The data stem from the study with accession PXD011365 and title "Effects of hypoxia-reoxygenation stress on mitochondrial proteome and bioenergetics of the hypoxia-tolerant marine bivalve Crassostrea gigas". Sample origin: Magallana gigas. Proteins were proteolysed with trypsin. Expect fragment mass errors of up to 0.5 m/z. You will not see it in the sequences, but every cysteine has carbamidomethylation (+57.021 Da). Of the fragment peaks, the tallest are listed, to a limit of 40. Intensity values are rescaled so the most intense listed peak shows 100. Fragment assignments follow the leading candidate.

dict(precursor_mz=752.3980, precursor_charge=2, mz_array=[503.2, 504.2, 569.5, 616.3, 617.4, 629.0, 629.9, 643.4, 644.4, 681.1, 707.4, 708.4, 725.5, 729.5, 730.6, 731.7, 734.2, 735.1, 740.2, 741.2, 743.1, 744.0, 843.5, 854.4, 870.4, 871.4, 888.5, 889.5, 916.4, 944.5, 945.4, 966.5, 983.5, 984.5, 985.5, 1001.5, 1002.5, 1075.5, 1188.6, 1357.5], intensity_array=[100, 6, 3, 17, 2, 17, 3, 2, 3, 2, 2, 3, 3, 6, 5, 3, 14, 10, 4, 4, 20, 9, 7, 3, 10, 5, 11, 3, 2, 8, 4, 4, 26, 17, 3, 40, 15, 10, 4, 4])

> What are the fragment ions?
503.2 (y4), 616.3 (y5), 729.5 (y6), 843.5 (y7), 944.5 (y8), 1075.5 (y9), 1188.6 (y10), 888.5 (b8), 1001.5 (b9), 1357.5 (b12), 643.4 (b6-H2O), 870.4 (b8-H2O), 983.5 (b9-H2O), 743.1 (p-H2O++), 504.2 (y4 iso1), 617.4 (y5 iso1), 889.5 (b8 iso1), 945.4 (y8 iso1), 1002.5 (b9 iso1)

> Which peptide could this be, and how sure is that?
ESVIMTNILPCVK
Estimated probability: 99%

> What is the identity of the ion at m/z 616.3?
m/z 616.3: y5, the last 5 residues (LPCVK), charge 1+.

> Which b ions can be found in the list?
b8, b9 and b12.

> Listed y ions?
y4, y5, y6, y7, y8, y9 and y10.